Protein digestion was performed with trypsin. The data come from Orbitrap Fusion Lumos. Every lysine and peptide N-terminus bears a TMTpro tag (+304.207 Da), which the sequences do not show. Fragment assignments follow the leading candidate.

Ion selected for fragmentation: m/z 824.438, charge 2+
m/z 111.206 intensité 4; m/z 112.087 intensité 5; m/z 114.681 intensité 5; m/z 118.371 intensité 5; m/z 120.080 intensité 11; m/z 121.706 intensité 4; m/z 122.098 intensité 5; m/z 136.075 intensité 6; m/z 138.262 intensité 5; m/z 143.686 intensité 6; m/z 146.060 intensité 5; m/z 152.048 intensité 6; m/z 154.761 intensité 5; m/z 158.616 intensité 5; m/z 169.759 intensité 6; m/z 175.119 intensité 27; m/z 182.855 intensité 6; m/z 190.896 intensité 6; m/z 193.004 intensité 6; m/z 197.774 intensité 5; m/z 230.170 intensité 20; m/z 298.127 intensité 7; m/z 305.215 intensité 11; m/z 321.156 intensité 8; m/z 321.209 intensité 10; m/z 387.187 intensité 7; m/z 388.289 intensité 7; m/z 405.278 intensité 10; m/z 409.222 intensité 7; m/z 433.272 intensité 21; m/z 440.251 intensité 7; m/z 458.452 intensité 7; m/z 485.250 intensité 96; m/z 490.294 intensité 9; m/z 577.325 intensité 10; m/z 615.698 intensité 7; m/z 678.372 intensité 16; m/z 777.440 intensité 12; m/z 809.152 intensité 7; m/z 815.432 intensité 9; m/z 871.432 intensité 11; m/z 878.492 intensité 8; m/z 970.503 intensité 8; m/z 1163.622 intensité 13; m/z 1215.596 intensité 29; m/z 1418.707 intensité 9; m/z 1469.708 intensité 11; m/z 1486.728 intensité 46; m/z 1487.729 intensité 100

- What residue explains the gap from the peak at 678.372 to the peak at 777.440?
  Observed 99.068, residue mass 99.068, matched to valine (V).

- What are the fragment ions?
  - 175.12: y1 +R
- 485.25: y3 +FY
- 871.43: y7
- 970.50: y8 +V
- 1215.60: y11 +GST
- 433.27: b1 +Q
- 490.29: b2 +G
- 577.33: b3 +S
- 678.37: b4 +T
- 777.44: b5 +V
- 878.49: b6 +T
- 1163.62: b9 +LGD
- 321.16: y2-NH3
- 405.28: a1
- 815.43: p-H2O++
- 387.19: internal TLGD
- 112.09: imm. R-NH3
- 120.08: imm. F
- 136.08: imm. Y
- 305.22: whole tag

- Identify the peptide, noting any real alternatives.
  QGSTVTLGDFYR, probability 0.99

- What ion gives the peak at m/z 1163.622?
  The annotation at m/z 1163.622 is b9, which stands for the first 9 residues (QGSTVTLGD), charge 1+.

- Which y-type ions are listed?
  y1, y3, y7, y8 and y11.